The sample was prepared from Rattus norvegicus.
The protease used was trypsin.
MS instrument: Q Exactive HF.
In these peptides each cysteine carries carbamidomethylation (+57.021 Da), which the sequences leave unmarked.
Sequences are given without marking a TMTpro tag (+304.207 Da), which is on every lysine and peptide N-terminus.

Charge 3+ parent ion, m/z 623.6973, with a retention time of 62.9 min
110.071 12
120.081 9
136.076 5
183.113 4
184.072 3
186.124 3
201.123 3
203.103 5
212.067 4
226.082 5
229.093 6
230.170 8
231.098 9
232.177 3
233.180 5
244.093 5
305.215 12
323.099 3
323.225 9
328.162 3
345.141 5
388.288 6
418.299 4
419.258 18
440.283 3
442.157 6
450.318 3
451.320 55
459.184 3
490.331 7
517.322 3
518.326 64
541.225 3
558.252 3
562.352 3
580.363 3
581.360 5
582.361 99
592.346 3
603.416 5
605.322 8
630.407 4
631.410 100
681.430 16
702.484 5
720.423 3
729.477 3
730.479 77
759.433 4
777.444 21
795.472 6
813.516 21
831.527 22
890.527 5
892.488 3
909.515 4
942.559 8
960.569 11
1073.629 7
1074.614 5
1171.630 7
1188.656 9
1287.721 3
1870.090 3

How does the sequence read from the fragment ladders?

Neutral precursor mass: 1868.070 Da, from m/z 623.6973 at charge 3+.

y series, read from the C-terminus, beginning at water plus a proton (19.018):
y1 451.320: +432.302 = K(+304.21)
y2 582.361: +131.041 = M
y3 681.430: +99.069 = V
y4 795.472: +114.042 = N
y5 909.515: +114.043 = N
Going from the last y ion to the whole peptide (MH+): 959.56 = residues left unassigned

Start at 1.007 (a proton) and follow the b series from the N-terminus:
b1 419.258: +418.251 = N with the terminal +304.21
b2 518.326: +99.068 = V
b3 631.410: +113.084 = L/I
b4 730.479: +99.069 = V
b5 831.527: +101.048 = T
b6 960.569: +129.042 = E
b7 1074.614: +114.045 = N
b8 1188.656: +114.042 = N
b9 1287.721: +99.065 = V
Last b -> MH+ - H2O (whole peptide): 563.35 = perhaps K(+304.21) + M (order unknown)

With a calculated mass of 1868.069 Da, NVLVTENNVMK is the matched peptide. The mass differences alone cannot distinguish L from I.

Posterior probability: 99%
Fragment annotation: 631.410 b3 | 582.361 y2 | 730.479 b4 | 518.326 b2 | 451.320 y1 | 831.527 b5 | 813.516 b5-H2O | 419.258 b1 | 681.430 y3 | 305.215 intact tag | 960.569 b6 | 1188.656 b8 | 231.098 int. TE | 942.559 b6-H2O | 1171.630 b8-NH3 | 490.331 a2 | 229.093 int. NN | 795.472 y4 | 244.093 int. EN | 702.484 a4 | 345.141 int. TEN | 603.416 a3 | 1074.614 b7 | 226.082 int. EN-H2O | 203.103 int. TE-CO | 909.515 y5 | 183.113 int. VT-H2O | 459.184 int. TENN | 1287.721 b9 | 892.488 y5-NH3 | 201.123 int. VT | 328.162 int. NNV